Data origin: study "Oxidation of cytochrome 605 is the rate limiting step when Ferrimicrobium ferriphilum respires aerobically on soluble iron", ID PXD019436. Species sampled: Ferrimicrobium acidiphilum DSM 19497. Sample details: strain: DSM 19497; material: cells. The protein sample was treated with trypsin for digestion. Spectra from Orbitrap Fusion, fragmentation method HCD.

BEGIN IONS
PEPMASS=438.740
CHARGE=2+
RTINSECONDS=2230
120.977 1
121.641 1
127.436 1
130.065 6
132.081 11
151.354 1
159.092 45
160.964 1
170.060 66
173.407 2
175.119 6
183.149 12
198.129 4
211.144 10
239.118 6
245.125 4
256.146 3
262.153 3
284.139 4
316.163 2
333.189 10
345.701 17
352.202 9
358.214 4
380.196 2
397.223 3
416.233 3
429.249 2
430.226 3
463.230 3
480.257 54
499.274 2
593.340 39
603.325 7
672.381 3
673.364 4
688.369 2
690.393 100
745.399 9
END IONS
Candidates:
1) WPLFASR	confident
Bond coverage: 6 of 6 | Source protein: ANTAR domain protein (FEAC_27820, A0A0D8FQD6) | Location: 125-131 | Taxon: Ferrimicrobium acidiphilum | Order not shown by the fragments: none
Assigned peaks: 159.09 [imm W]; 175.12 [y1]; 183.15 [int. PL-CO]; 211.14 [int. PL]; 245.13 [y2-NH3]; 256.15 [a2]; 262.15 [y2]; 284.14 [b2]; 316.16 [y3-NH3]; 333.19 [y3]; 345.70 [y6²⁺]; 358.21 [int. PLF]; 397.22 [b3]; 429.25 [int. PLFA]; 430.23 [precursor-NH3²⁺]; 463.23 [y4-NH3]; 480.26 [y4]; 593.34 [y5]; 672.38 [y6-H2O]; 673.36 [y6-NH3]; 690.39 [y6]